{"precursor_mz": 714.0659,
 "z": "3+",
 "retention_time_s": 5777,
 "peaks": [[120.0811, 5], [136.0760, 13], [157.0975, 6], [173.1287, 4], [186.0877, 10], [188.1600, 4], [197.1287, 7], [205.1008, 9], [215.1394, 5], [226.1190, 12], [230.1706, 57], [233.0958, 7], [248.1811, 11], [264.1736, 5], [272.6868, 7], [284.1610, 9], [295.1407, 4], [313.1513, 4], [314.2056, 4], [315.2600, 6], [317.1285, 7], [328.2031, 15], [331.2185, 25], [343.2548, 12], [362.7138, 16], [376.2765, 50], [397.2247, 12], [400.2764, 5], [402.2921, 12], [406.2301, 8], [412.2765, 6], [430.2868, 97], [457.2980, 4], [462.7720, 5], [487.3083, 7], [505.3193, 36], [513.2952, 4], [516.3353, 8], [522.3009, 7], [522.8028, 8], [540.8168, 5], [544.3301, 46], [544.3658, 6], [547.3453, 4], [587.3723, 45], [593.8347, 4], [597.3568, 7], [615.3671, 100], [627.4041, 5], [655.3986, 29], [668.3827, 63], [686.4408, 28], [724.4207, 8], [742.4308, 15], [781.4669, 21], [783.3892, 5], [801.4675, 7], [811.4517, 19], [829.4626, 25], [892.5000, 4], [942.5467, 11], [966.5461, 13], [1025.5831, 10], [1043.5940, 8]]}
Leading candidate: [+229.1629]-TVPQSSLTMGQLYEK[+229.1629]
How sure: 0.99
Modified residues: a TMT 6/10/11-plex tag on the N-terminus and a TMT 6/10/11-plex tag on K15
Mass error: +5.0 ppm
Bonds covered: 12 of 14
From protein: Gamma-aminobutyric acid receptor-associated protein-like 2 (Gabarapl2, P60521)
Protein positions: 83-97
Precursor neutral mass: 2139.176 Da
Order not fixed by the main ion series: P3-Q4, G10-Q11
Assigned peaks: 136.0760 -> Imm-Y, 186.0877 -> int GQ, 197.1287 -> int VP, 205.1008 -> int TM-CO, 215.1394 -> int LT, 226.1190 -> int PQ, 230.1706 -> cleaved tag, 233.0958 -> int TM, 295.1407 -> int PQS-H2O, 313.1513 -> int PQS, 317.1285 -> int MGQ, 331.2185 -> b1, 376.2765 -> y1, 402.2921 -> a2, 412.2765 -> b2-H2O, 430.2868 -> b2, 487.3083 -> y2-H2O, 505.3193 -> y2, 627.4041 -> a4, 655.3986 -> b4, 668.3827 -> y3, 724.4207 -> b5-H2O, 742.4308 -> b5, 781.4669 -> y4, 801.4675 -> a6, 811.4517 -> b6-H2O, 829.4626 -> b6, 892.5000 -> y5-NH3, 942.5467 -> b7, 966.5461 -> y6, 1025.5831 -> b8-H2O, 1043.5940 -> b8

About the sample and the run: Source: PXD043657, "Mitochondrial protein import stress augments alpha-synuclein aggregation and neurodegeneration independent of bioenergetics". Origin (species): Mus musculus. The sample: material: spinal cord, Triton X-100 insoluble fraction; extract: 0.5% Triton X-100 insoluble fraction. Proteolytic enzyme: trypsin. Acquisition was done on Orbitrap Fusion Lumos.